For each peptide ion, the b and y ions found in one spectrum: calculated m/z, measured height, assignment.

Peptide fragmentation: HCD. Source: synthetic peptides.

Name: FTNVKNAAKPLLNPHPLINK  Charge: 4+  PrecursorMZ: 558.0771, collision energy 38
  131.08/5 [y2^2]
  147.11/41 [y1]
  244.17/10 [y4^2]
  249.12/19 [b2]
  261.16/50 [y2]
  292.69/8 [y5^2]
  361.22/5 [y6^2]
  363.17/21 [b3]
  374.24/21 [y3]
  409.75/9 [y7^2]
  419.26/7 [y11^3]
  462.23/14 [b4]
  487.32/10 [y4]
  523.31/11 [y9^2]
  549.31/9 [b15^3]
  584.38/100 [y5]
  590.02/4 [y16^3]
  619.36/5 [b17^3]
  628.38/19 [y11^2]
  649.39/4 [b12^2]
  704.37/8 [b6]
  706.41/9 [b13^2]
  721.44/9 [y6]
  775.41/9 [b7]
  818.49/26 [y7]
  823.46/6 [b15^2]
  846.45/10 [b8]
  932.53/11 [y8]
  1045.62/12 [y9]
  1255.75/11 [y11]

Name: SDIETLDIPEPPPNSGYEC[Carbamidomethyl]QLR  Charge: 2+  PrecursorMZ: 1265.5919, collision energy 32
  175.12/4 [y1]
  288.20/2 [y2]
  316.15/19 [b3]
  416.26/2 [y3]
  445.19/23 [b4]
  546.24/18 [b5]
  576.29/8 [y4]
  659.32/10 [b6]
  660.80/14 [y11^2]
  705.33/3 [y5]
  709.33/34 [y12^2]
  774.35/32 [b7]
  868.40/2 [y6]
  878.92/3 [y15^2]
  887.44/7 [b8]
  925.42/6 [y7]
  1012.45/5 [y8]
  1223.55/8 [y10]
  1320.60/12 [y11]
  1417.65/97 [y12]
  1546.70/3 [y13]
  1643.75/100 [y14]
  1756.83/5 [y15]

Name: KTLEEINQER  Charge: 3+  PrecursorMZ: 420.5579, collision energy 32
  175.12/100 [y1]
  230.15/4 [b2]
  273.64/4 [y4^2]
  304.16/19 [y2]
  343.23/8 [b3]
  432.22/38 [y3]
  472.28/15 [b4]
  546.26/89 [y4]
  601.32/44 [b5]
  659.35/9 [y5]
  714.40/5 [b6]
  788.39/3 [y6]

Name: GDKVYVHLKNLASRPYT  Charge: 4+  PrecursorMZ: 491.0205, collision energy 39
  120.07/49 [y1]
  173.06/8 [b2]
  301.15/10 [b3]
  380.18/16 [y3]
  385.55/2 [b10^3]
  400.21/41 [b7^2]
  400.22/41 [b4]
  520.80/3 [b9^2]
  536.28/7 [y4]
  563.28/15 [b5]
  577.82/4 [b10^2]
  623.31/100 [y5]
  634.36/5 [b11^2]
  662.35/13 [b6]
  694.35/48 [y6]
  799.41/6 [b7]
  807.44/12 [y7]
  921.48/11 [y8]
  1049.57/4 [y9]
  1162.66/2 [y10]

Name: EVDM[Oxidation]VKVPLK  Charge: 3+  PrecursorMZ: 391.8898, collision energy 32
  147.11/73 [y1]
  179.13/9 [y3^2]
  229.12/1 [b2]
  260.20/25 [y2]
  292.71/3 [y5^2]
  342.24/5 [y6^2]
  357.25/100 [y3]
  415.76/17 [y7^2]
  456.32/28 [y4]
  473.28/52 [y8^2]
  522.81/3 [y9^2]
  584.41/22 [y5]
  683.48/22 [y6]
  830.52/1 [y7]

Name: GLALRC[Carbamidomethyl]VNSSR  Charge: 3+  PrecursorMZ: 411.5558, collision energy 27
  171.11/10 [b2]
  175.12/4 [y1]
  232.12/1 [y4^2]
  242.15/2 [b3]
  262.15/1 [y2]
  349.18/3 [y3]
  439.72/5 [y7^2]
  463.23/6 [y4]
  496.26/18 [y8^2]
  531.78/100 [y9^2]
  562.29/1 [y5]
  588.32/2 [y10^2]
  671.37/1 [b6]
  722.33/2 [y6]

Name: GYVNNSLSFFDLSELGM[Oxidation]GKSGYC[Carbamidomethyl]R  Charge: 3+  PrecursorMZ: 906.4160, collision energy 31
  175.12/13 [y1]
  221.09/100 [b2]
  320.16/31 [b3]
  335.15/11 [y2]
  434.20/6 [b4]
  498.21/10 [y3]
  516.22/16 [y9^2]
  548.25/9 [b5]
  555.23/22 [y4]
  572.77/9 [y10^2]
  637.29/4 [y11^2]
  642.27/44 [y5]
  680.80/15 [y12^2]
  737.34/25 [y13^2]
  748.36/5 [b7]
  770.36/7 [y6]
  794.86/23 [y14^2]
  827.38/33 [y7]
  868.39/45 [y15^2]
  941.93/46 [y16^2]
  974.42/9 [y8]
  985.44/97 [y17^2]
  1031.44/44 [y9]
  1041.98/49 [y18^2]
  1085.50/39 [y19^2]
  1110.52/11 [b21^2]
  1142.52/23 [y20^2]
  1144.52/21 [y10]
  1192.05/10 [b22^2]
  1199.54/38 [y21^2]
  1273.57/17 [y11]
  1360.60/26 [y12]
  1473.68/10 [y13]
  1588.71/9 [y14]
  1735.78/4 [y15]

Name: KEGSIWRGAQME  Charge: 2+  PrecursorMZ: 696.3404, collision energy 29
  148.06/20 [y1]
  258.14/16 [b2]
  279.10/24 [y2]
  315.17/5 [b3]
  402.20/5 [b4]
  407.16/4 [y3]
  493.26/6 [b9^2]
  515.28/12 [b5]
  557.29/58 [b10^2]
  567.77/2 [y10^2]
  622.81/51 [b11^2]
  691.32/16 [y6]
  701.36/3 [b6]
  857.46/12 [b7]
  877.40/46 [y7]
  914.48/3 [b8]
  985.52/13 [b9]
  990.48/20 [y8]
  1077.51/14 [y9]
  1113.58/12 [b10]
  1134.54/100 [y10]
  1244.62/2 [b11]
  1263.58/75 [y11]

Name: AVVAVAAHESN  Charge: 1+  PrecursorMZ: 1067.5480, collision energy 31
  133.06/2 [y1]
  171.11/9 [b2]
  270.18/25 [b3]
  341.22/62 [b4]
  349.14/4 [y3]
  440.29/25 [b5]
  486.19/100 [y4]
  511.32/36 [b6]
  557.23/38 [y5]
  582.36/39 [b7]
  628.27/45 [y6]
  719.42/44 [b8]
  727.34/13 [y7]
  798.37/13 [y8]
  848.46/62 [b9]
  897.44/8 [y9]
  935.49/19 [b10]